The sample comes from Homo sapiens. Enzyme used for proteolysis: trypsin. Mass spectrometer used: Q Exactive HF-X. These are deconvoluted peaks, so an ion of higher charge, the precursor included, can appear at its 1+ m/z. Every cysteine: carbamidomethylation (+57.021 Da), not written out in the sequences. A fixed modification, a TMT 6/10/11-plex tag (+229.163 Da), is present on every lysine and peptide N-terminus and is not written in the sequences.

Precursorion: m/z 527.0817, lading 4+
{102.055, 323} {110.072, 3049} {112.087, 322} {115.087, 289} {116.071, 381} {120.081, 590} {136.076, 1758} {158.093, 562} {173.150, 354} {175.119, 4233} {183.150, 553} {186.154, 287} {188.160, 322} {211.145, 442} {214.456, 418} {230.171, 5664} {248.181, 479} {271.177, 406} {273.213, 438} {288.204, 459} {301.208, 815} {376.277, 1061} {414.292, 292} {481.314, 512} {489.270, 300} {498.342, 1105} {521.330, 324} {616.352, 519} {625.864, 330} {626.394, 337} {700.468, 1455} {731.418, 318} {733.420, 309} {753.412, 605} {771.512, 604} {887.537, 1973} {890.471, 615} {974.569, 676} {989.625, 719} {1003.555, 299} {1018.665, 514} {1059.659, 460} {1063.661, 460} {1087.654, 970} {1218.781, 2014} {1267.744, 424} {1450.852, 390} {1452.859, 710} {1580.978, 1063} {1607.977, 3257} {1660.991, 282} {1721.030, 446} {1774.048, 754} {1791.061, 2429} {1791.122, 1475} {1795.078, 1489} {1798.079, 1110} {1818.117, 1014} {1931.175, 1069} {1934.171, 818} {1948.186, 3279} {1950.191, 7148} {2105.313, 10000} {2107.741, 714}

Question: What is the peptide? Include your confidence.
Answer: ANKDSLYKPILR
Assignment confidence: 0.99

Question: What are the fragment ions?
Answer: 175.119 is y1+, 288.204 is y2+, 498.342 is y4+, 1018.665 is y6+, 1218.781 is y8+, 301.208 is b1+, 887.537 is b4+, 974.569 is b5+, 1087.654 is b6+, 625.864 is b7++, 1607.977 is b8+, 1818.117 is b10+, 158.093 is y1-NH3+, 271.177 is y2-NH3+, 481.314 is y4-NH3+, 273.213 is a1+, 1059.659 is a6+, 2105.313 is precursor+, 112.087 is immonium R-NH3, 136.076 is immonium Y, 230.171 is cleaved tag

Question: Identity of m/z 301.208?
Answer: m/z 301.208 is b1+: the first residue (A), charge 1+.

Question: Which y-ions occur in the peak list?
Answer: y1, y2, y4, y6 and y8.

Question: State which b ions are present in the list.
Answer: b1, b4, b5, b6, b7, b8 and b10.

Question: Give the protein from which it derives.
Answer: Ribosome biogenesis protein BMS1 homolog (BMS1, Q14692), residues 1145 to 1156.